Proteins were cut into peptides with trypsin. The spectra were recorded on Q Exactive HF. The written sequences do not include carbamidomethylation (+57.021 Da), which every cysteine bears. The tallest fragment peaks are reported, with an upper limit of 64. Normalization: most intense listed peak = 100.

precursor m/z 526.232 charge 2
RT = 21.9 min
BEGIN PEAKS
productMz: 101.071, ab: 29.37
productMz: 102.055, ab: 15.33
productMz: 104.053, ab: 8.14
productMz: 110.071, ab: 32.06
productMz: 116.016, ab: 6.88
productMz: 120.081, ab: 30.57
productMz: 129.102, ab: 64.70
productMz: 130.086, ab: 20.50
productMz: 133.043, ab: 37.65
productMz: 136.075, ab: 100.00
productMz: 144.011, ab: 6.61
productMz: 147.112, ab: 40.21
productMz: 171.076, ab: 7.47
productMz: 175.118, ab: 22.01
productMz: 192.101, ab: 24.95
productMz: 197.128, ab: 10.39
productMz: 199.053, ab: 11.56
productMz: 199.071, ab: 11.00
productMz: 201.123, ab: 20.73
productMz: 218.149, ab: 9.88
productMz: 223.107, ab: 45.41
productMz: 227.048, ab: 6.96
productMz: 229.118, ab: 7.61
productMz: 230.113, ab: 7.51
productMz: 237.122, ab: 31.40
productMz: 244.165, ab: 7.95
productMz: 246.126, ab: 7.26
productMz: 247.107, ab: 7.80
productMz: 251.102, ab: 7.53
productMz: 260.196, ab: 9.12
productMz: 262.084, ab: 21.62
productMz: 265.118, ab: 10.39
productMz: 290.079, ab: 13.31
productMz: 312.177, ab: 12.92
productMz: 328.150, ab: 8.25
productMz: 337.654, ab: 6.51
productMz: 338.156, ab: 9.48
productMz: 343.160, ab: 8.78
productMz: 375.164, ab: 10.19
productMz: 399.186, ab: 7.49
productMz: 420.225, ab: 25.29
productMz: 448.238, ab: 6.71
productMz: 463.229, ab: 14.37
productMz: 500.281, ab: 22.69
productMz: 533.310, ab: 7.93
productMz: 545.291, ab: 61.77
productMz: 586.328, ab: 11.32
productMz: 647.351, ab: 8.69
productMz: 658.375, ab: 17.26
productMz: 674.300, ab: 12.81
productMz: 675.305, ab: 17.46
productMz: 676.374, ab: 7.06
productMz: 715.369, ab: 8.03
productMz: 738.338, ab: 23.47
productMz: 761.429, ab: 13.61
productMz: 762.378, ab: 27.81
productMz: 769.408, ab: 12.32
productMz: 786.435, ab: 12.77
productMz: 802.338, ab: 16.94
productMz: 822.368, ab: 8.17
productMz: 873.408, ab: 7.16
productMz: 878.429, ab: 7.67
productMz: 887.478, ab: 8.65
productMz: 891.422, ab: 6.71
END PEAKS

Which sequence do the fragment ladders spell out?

Neutral mass 1050.449 Da (precursor m/z 526.232, 2+).

y series, C-terminal end first, starting from the mass of water plus a proton (19.018):
y1 147.112: +128.094 = K
y2 260.196: +113.084 = L/I
y3 420.225: +160.029 = C(+57.02)
y4 533.310: +113.085 = L/I
y5 647.351: +114.041 = N
y6 762.378: +115.027 = D
y7 891.422: +129.044 = E
Interval from the last y ion to the full peptide (MH+): 160.03 = C(+57.02)

The peptide assignment is CEDNICIK, for which the calculated mass is 1050.447 Da. Caveat: nothing in these steps tells L from I.

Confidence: 99%
Identified fragments:
- 102.055: immonium E
- 129.102: y1-H2O+
- 130.086: y1-NH3+
- 133.043: a1+
- 147.112: y1+
- 260.196: y2+
- 262.084: a2+
- 290.079: b2+
- 343.160: internal DNI
- 420.225: y3+
- 533.310: y4+
- 647.351: y5+
- 762.378: y6+
- 873.408: y7-H2O+
- 891.422: y7+
Probable co-eluting peptide: YTQLPTEAK, charge 2, m/z 525.78; its peaks: y2+ 218.149, b2+ 265.118, y4+ 448.238, y5+ 545.291, y6+ 658.375, y7+ 786.435, y8+ 887.478